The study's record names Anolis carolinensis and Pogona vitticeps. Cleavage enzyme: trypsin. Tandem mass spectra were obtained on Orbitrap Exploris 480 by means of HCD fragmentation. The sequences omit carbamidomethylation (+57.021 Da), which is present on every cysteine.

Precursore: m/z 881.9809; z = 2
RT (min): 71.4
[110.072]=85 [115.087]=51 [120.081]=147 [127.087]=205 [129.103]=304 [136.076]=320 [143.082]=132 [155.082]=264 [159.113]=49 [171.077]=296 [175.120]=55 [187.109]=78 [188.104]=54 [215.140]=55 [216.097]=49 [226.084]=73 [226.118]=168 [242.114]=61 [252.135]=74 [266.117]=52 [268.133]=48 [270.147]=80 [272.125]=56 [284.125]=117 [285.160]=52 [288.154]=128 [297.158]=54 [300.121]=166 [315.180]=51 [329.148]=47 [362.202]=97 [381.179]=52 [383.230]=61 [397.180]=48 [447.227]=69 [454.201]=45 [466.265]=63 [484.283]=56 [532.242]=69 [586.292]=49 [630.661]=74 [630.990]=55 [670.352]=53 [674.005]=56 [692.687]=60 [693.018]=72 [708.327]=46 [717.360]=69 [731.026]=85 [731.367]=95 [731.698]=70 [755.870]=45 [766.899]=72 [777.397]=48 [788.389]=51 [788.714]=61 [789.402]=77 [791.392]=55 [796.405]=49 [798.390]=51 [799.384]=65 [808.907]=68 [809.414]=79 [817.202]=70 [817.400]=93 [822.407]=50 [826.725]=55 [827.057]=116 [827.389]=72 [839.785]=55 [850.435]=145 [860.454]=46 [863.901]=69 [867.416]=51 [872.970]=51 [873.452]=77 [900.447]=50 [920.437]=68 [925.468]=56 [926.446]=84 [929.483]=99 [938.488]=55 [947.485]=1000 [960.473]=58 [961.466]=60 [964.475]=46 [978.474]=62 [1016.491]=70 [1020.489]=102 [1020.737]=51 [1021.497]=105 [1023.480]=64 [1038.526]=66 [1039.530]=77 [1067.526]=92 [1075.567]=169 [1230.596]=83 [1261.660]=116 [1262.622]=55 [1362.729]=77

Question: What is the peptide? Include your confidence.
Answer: SVTLTWKPPLYDGGTK
Confidence: 0.99
Close rivals: n/a

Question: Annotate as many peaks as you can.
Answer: 947.485 = y9, 136.076 = immonium Y, 129.103 = y1-H2O, 1075.567 = y10, 850.435 = y8, 288.154 = b3, 1261.660 = y11, 929.483 = y9-H2O, 362.202 = y4, 270.147 = b3-H2O, 809.414 = b15 2+ isotope, 187.109 = b2, 873.452 = p-NH3 2+, 1362.729 = y12, 808.907 = b15 2+, 383.230 = b4-H2O, 484.283 = b5-H2O, 670.352 = b6-H2O, 872.970 = p-H2O 2+, 216.097 = int(GGT), 586.292 = int(PPLYD), 159.113 = a2

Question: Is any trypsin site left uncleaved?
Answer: No missed cleavages.

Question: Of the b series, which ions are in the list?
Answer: b2, b3 and b15.